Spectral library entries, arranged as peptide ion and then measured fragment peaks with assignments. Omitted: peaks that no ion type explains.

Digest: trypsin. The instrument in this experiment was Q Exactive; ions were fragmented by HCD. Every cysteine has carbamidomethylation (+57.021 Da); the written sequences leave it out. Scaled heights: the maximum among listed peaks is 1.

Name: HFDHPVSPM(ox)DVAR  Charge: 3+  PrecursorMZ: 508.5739
110.07 [1.00] <H immonium>
112.09 [0.11] <R-NH3 immonium>
120.08 [0.24] <F immonium>
175.12 [0.39] <y1>
257.14 [0.11] <a2>
269.11 [0.16] <b4²⁺>
284.16 [0.11] <int. PVS>
285.13 [0.24] <b2>
320.67 [0.13] <y6-CH4SO²⁺>
345.22 [0.22] <y3>
352.67 [0.28] <y6²⁺>
382.15 [0.32] <b3-H2O>
400.16 [0.37] <b3>
401.68 [0.14] <b7-H2O²⁺>
460.25 [0.17] <y4>
537.22 [0.82] <b4>
543.29 [0.14] <y5-CH4SO>
607.28 [0.11] <y5>
640.34 [0.48] <y6-CH4SO>
704.33 [0.21] <y6>
727.37 [0.78] <y7-CH4SO>
791.37 [0.32] <y7>
802.36 [0.14] <b7-H2O>
923.49 [0.11] <y9-CH4SO>
Certainty: very strong

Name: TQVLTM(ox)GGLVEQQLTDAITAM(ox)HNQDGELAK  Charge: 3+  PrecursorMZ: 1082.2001
129.10 [0.04] <y1-H2O>
147.11 [0.04] <y1>
185.16 [0.03] <int. VL-CO>
202.12 [0.03] <a2>
212.10 [0.04] <b2-H2O>
213.16 [0.04] <int. VL>
215.14 [0.03] <int. LT>
218.15 [0.07] <y2>
228.13 [0.04] <int. QV>
230.11 [1.00] <b2>
249.09 [0.03] <int. TM(ox)>
311.17 [0.04] <b3-H2O>
329.18 [0.61] <b3>
331.23 [0.07] <y3>
375.17 [0.03] <int. M(ox)GGL>
414.27 [0.03] <a4>
442.26 [0.07] <b4>
517.30 [0.19] <y5>
525.30 [0.05] <b5-H2O>
543.31 [0.03] <b5>
632.33 [0.04] <y6>
665.81 [0.04] <y12²⁺>
672.34 [0.03] <b6-H2O>
786.37 [0.03] <b8-H2O>
874.43 [0.10] <y8>
899.45 [0.03] <b9-H2O>
1011.49 [0.10] <y9>
1041.99 [0.03] <y19-NH3²⁺>
1050.51 [0.03] <y19²⁺>
1094.52 [0.05] <y10-CH4SO>
1115.02 [0.08] <y20²⁺>
1158.53 [0.05] <y10>
1164.56 [0.05] <y21²⁺>
1229.55 [0.06] <y11>
1246.12 [0.03] <y24-CH4SO²⁺>
1246.62 [0.06] <y24-CH4SO²⁺ M+1>
1249.60 [0.03] <y23²⁺>
1266.61 [0.07] <y12-CH4SO>
1269.62 [0.03] <y24-NH3²⁺>
1278.12 [0.07] <y24²⁺>
1330.60 [0.14] <y12>
1402.16 [0.03] <y26²⁺>
1402.68 [0.06] <y26²⁺ M+1>
1443.68 [0.03] <y13>
1514.72 [0.07] <y14>
1629.72 [0.04] <y15>
1666.79 [0.03] <y16-CH4SO>
1730.81 [0.05] <y16>
Certainty: very strong